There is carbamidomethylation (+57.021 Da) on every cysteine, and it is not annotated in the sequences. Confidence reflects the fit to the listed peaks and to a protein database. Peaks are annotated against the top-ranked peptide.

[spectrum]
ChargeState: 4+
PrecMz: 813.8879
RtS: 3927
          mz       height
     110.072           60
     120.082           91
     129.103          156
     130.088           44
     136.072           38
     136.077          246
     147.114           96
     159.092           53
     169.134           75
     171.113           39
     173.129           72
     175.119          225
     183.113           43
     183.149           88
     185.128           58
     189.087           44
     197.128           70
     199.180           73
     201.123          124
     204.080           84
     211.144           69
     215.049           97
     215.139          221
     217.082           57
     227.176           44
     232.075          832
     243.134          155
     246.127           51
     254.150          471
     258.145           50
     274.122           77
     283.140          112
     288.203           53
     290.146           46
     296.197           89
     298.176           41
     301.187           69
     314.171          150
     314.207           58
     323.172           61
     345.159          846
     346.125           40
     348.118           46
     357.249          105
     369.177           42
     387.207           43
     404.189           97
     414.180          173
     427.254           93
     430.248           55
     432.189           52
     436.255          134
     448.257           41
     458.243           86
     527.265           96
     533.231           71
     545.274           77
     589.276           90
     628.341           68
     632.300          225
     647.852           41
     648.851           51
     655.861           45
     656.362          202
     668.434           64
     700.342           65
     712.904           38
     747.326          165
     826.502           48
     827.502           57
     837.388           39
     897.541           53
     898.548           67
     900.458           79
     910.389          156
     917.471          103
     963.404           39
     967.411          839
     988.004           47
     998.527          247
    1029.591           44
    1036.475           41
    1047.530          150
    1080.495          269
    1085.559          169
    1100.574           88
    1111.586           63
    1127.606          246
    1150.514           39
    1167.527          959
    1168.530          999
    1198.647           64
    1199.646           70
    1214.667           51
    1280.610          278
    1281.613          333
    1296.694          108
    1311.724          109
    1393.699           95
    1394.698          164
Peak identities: 175.119 y1+ | 290.146 y2+ | 404.189 y3+ | 533.231 y4+ | 632.300 y5+ | 747.326 y6+ | 910.389 y7+ | 967.411 y8+ | 1080.495 y9+ | 1167.527 y10+ | 1280.610 y11+ | 1393.699 y12+ | 258.145 int(SLG) | 296.197 int(LIS-H2O) | 314.207 int(LIS) | 345.159 int(ACL) | 387.207 int(CLI) | 458.243 int(ACLI) | 110.072 immonium H | 120.082 immonium F | 136.077 immonium Y | 1168.530 y10+ 13C | 1281.613 y11+ 13C
Match: FDKDHGGALGPEEFKACLISLGYDVENDR - good
Modifications: only the fixed ones | Matched intensity: 46% | Bond coverage: 12 of 28 | Organism: Homo sapiens | Residues the ladder does not order: F1-C17

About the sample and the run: This sample is of Homo sapiens origin. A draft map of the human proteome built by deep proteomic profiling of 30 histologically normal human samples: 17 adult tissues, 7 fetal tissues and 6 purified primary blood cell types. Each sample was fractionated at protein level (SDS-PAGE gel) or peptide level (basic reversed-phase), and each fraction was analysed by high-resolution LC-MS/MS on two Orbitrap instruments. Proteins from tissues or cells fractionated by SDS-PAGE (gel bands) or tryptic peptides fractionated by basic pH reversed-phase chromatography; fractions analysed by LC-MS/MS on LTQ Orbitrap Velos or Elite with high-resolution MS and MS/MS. Sample conditions: clinical group: histologically normal; time: adult; material: lung; extract: SDS-PAGE gel protein fractionation; method: gel fractionation, LTQ Orbitrap Elite; fraction: 14. The method of fragmentation was HCD.